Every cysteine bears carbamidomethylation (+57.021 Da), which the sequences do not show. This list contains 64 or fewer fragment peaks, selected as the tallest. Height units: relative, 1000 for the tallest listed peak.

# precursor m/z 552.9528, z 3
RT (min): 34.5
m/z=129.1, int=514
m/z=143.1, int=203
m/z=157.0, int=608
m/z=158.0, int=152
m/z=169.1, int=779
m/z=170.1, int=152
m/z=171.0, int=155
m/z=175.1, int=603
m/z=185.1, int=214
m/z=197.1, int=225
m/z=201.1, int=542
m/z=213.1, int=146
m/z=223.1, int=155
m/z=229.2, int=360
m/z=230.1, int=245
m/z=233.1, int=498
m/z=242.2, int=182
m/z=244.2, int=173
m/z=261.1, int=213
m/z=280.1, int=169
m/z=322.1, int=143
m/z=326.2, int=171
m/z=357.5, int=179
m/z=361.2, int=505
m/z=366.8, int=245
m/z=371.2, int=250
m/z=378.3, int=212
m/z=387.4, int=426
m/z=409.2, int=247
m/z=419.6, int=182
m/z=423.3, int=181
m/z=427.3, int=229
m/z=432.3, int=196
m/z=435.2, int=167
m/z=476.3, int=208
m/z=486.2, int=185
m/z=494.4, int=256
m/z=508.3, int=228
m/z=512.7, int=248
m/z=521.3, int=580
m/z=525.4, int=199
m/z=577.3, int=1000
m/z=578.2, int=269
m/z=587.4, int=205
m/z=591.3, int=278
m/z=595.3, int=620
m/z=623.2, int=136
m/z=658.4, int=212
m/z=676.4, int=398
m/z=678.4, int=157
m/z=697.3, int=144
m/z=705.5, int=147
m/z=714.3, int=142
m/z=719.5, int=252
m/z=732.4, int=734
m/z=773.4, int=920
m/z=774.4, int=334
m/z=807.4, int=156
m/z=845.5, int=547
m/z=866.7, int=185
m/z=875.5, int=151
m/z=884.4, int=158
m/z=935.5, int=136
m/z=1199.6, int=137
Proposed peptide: VETKPDLTPVTDADR (secure)
Formula: C70H117N19O27 | Calculated monoisotopic mass: 1655.8366 Da | Error: -0.0 ppm | Explained intensity: 39% | Bond coverage: 9 of 14 | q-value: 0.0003 | Protein's organism: Mycolicibacterium smegmatis | Precursor neutral mass: 1655.837 Da | Order taken from the database: V1-E2, T3-K4, P5-D6, L7-T8, A13-D14
Fragment ions:
m/z=129.1, int=514, ann=unknown
m/z=143.1, int=203, ann=unknown
m/z=157.0, int=608, ann=y1-H2O
m/z=158.0, int=152, ann=unknown
m/z=169.1, int=779, ann=unknown
m/z=170.1, int=152, ann=unknown
m/z=171.0, int=155, ann=unknown
m/z=175.1, int=603, ann=y1
m/z=185.1, int=214, ann=unknown
m/z=197.1, int=225, ann=unknown
m/z=201.1, int=542, ann=a2
m/z=213.1, int=146, ann=unknown
m/z=223.1, int=155, ann=unknown
m/z=229.2, int=360, ann=b2
m/z=230.1, int=245, ann=unknown
m/z=233.1, int=498, ann=unknown
m/z=242.2, int=182, ann=unknown
m/z=244.2, int=173, ann=unknown
m/z=261.1, int=213, ann=unknown
m/z=280.1, int=169, ann=unknown
m/z=322.1, int=143, ann=unknown
m/z=326.2, int=171, ann=unknown
m/z=357.5, int=179, ann=unknown
m/z=361.2, int=505, ann=y3
m/z=366.8, int=245, ann=unknown
m/z=371.2, int=250, ann=unknown
m/z=378.3, int=212, ann=y7-H2O^2
m/z=387.4, int=426, ann=y7^2
m/z=409.2, int=247, ann=unknown
m/z=419.6, int=182, ann=unknown
m/z=423.3, int=181, ann=unknown
m/z=427.3, int=229, ann=unknown
m/z=432.3, int=196, ann=unknown
m/z=435.2, int=167, ann=unknown
m/z=476.3, int=208, ann=y4
m/z=486.2, int=185, ann=unknown
m/z=494.4, int=256, ann=y9^2
m/z=508.3, int=228, ann=unknown
m/z=512.7, int=248, ann=unknown
m/z=521.3, int=580, ann=unknown
m/z=525.4, int=199, ann=unknown
m/z=577.3, int=1000, ann=y5
m/z=578.2, int=269, ann=y5 isotope
m/z=587.4, int=205, ann=unknown
m/z=591.3, int=278, ann=b11^2 or y11-H2O^2
m/z=595.3, int=620, ann=unknown
m/z=623.2, int=136, ann=unknown
m/z=658.4, int=212, ann=y6-H2O
m/z=676.4, int=398, ann=y6
m/z=678.4, int=157, ann=unknown
m/z=697.3, int=144, ann=unknown
m/z=705.5, int=147, ann=unknown
m/z=714.3, int=142, ann=unknown
m/z=719.5, int=252, ann=unknown
m/z=732.4, int=734, ann=unknown
m/z=773.4, int=920, ann=y7
m/z=774.4, int=334, ann=y7 isotope
m/z=807.4, int=156, ann=unknown
m/z=845.5, int=547, ann=unknown
m/z=866.7, int=185, ann=unknown
m/z=875.5, int=151, ann=unknown
m/z=884.4, int=158, ann=b8
m/z=935.5, int=136, ann=unknown
m/z=1199.6, int=137, ann=y11

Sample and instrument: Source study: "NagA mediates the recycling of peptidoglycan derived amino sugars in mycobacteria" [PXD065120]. The sample was sourced from Mycolicibacterium smegmatis. The sample: material: whole cells; medium: Middlebrook 7H9; time: mid-exponential phase (OD600 0.8); genotype: nagA deletion mutant. Protease for the digest: trypsin. Acquisition instrument: Orbitrap Fusion. Fragment masses are of low resolution, good to about 0.5 m/z.